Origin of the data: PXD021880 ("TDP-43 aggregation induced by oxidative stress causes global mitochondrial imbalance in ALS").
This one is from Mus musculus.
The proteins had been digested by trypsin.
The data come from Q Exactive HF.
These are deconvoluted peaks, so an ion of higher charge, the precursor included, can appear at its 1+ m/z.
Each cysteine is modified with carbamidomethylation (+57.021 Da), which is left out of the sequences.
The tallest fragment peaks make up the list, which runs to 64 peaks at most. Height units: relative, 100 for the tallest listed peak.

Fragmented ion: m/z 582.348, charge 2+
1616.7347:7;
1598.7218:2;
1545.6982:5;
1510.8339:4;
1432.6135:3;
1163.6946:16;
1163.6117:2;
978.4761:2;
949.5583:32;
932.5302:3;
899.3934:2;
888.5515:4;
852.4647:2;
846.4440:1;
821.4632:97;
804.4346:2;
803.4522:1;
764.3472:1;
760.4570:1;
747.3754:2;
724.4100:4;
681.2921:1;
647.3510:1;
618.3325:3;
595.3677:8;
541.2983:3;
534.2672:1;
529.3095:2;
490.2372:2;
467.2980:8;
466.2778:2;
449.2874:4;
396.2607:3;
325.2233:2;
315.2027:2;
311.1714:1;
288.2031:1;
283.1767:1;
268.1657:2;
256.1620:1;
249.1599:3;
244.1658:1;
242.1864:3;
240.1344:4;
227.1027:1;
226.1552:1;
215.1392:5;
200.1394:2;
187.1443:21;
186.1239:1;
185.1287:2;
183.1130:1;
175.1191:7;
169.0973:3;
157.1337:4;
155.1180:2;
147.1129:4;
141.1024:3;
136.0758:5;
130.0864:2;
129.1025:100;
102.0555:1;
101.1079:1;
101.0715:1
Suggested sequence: TLKPEGHILR (very strong, 99%)
Molecular formula: C52H90N16O14
Explained intensity: 50%
Backbone bonds with an ion: 6 of 9
Protein match: Ribosome biogenesis protein NOP53 (Nop53, Q8BK35)
Residues whose order the peaks leave open: T1-L2, G6-I8
Fragment ions:
101.1079  K immonium
102.0555  E immonium
175.1191  y1
187.1443  a2
215.1392  b2
226.1552  int KP
227.1027  int PE
242.1864  int LK
288.2031  y2
325.2233  b3-H2O
466.2778  y8-H2O²⁺
534.2672  int PEGHI
595.3677  y5
647.3510  int PEGHIL
724.4100  y6
803.4522  y7-H2O
804.4346  y7-NH3
821.4632  y7
932.5302  y8-NH3
949.5583  y8
1163.6946  prec